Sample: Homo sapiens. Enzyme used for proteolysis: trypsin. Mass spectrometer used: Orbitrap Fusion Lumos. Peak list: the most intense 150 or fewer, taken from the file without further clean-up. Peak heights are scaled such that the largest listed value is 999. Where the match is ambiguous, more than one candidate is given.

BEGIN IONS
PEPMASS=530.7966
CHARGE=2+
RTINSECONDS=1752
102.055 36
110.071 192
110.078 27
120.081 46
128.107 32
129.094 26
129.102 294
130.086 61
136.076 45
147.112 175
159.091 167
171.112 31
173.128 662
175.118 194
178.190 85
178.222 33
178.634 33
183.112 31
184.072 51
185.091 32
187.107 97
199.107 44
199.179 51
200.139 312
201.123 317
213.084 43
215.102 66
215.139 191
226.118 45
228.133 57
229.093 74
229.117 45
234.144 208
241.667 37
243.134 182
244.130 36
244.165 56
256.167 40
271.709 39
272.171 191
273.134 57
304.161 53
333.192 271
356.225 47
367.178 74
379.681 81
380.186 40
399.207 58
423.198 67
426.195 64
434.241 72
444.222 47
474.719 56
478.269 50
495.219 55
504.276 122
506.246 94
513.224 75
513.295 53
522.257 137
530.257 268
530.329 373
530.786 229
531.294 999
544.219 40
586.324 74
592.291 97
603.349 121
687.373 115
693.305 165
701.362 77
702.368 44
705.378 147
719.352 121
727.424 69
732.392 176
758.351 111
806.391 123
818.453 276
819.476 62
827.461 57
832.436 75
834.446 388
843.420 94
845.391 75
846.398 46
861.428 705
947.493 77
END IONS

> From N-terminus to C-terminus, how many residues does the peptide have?
The peptide is 9 residues long.

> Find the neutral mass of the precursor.
1059.579 Da, the result of (m/z minus 1.00728) times 2.

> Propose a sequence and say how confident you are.
LEIIDKDSK, probability 0.99

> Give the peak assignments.
102.055 -> imm E | 129.102 -> y1-H2O | 130.086 -> y1-NH3 | 147.112 -> y1 | 215.139 -> a2 | 234.144 -> y2 | 243.134 -> b2 | 592.291 -> y5 | 687.373 -> y6-H2O | 705.378 -> y6 | 818.453 -> y7 | 827.461 -> b7 | 947.493 -> y8

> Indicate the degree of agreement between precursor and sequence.
Computed m/z 530.7979, giving -2.4 ppm error.

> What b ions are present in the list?
b2 and b7.

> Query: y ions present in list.
y1, y2, y5, y6, y7 and y8.